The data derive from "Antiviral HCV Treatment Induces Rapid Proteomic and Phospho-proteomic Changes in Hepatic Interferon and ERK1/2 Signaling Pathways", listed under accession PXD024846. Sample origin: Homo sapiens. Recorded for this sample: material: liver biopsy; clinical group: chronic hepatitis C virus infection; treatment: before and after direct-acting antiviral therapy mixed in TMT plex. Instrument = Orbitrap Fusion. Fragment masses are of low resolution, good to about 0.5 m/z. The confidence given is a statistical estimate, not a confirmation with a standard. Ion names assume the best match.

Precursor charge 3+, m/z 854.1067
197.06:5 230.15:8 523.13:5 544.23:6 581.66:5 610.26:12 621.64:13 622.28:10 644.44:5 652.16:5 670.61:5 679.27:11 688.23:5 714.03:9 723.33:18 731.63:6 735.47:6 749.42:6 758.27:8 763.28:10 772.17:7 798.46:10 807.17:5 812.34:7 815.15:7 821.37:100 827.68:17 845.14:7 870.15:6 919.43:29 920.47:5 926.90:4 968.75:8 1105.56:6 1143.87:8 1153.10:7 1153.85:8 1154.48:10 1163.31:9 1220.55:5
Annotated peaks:
* 523.13 = y2
* 610.26 = y3
* 723.33 = y4
* 919.43 = y6
* 1105.56 = y8
* 1220.55 = y9
* 544.23 = b3
* 758.27 = b5
* 670.61 = b10++
* 621.64 = b10-H3PO4++
* 679.27 = b11-H3PO4++
* 812.34 = b13-H2O++
* 926.90 = b16-H3PO4++
* 763.28 = b12-NH3++ or b12-H2O++
* 920.47 = y6 M+1
Possible peptides:
* [TMT6plex]-AQDTISRGS[Phospho]DDSVPVISFK[TMT6plex], 50%
* [TMT6plex]-AQDTIS[Phospho]RGSDDSVPVISFK[TMT6plex], 40%
* [TMT6plex]-AQDT[Phospho]ISRGSDDSVPVISFK[TMT6plex], 5%
The doubt is over which residue is modified.
Protein match: Ribosomal protein S6 kinase delta-1 (RPS6KC1, Q96S38)
Observed mass: 2559.298 Da